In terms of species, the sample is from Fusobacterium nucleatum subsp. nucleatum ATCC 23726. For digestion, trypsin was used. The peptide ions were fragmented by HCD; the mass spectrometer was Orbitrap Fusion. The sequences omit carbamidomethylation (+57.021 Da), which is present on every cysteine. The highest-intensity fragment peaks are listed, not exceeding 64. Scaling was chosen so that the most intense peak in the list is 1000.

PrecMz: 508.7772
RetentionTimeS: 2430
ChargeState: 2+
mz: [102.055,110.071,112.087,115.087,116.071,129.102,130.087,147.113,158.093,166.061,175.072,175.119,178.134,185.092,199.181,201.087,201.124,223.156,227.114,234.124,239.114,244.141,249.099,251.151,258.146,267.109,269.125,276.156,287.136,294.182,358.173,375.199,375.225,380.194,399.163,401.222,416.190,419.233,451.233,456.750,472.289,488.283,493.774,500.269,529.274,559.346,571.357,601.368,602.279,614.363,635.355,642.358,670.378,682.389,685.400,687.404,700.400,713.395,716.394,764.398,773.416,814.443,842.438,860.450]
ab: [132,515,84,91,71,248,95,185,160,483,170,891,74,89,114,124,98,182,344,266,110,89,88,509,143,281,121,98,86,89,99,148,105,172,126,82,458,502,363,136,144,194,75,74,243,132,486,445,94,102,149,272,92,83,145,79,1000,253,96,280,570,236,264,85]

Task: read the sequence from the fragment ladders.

Precursor m/z = 508.7772, charge = 2+, neutral mass = 1015.540 Da.

y ladder, read from the C-terminal end, beginning with water plus a proton (19.018):
y1 175.119: +156.101 = R
y3 375.199: +200.080 = a gap consistent with A + E
y4 488.283: +113.084 = L/I
y5 601.368: +113.085 = L/I
y6 716.394: +115.026 = D
y7 773.416: +57.022 = G
Gap from the last y ion to MH+: 243.13 = a gap consistent with D + K, or R + S

Starting from a proton (1.007), the b series reads from the N-terminus:
b2 244.141: +243.134 = a gap consistent with D + K, or R + S
b4 416.190: +172.049 = a gap consistent with D + G
b5 529.274: +113.084 = L/I
b6 642.358: +113.084 = L/I
b7 713.395: +71.037 = A
b8 842.438: +129.043 = E
What is left from the last b ion to MH+ less water: 156.10 = R

Putting the steps together: <243.134>GDLLAER. This is not a full sequence. I and L are not distinguished.

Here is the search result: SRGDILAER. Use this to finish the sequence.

SR weighs 243.133, for the gap of 243.134.
The peptide's calculated mass is 1015.541 Da.

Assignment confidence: very strong, 99%
Identified fragments: Imm-E at 102.055 | Imm-R-NH3 at 112.087 | y1-NH3 at 158.093 | y1 at 175.119 | b2-NH3 at 227.114 | b2 at 244.141 | y2-NH3 at 287.136 | y3-NH3 at 358.173 | y3 at 375.199 | b4-NH3 at 399.163 | b4 at 416.190 | y8-NH3²⁺ at 456.750 | y4 at 488.283 | parent-NH3²⁺ at 500.269 | b5 at 529.274 | y5 at 601.368 | a6 at 614.363 | b6 at 642.358 | a7 at 685.400 | b7 at 713.395 | y6 at 716.394 | y7 at 773.416 | a8 at 814.443 | b8 at 842.438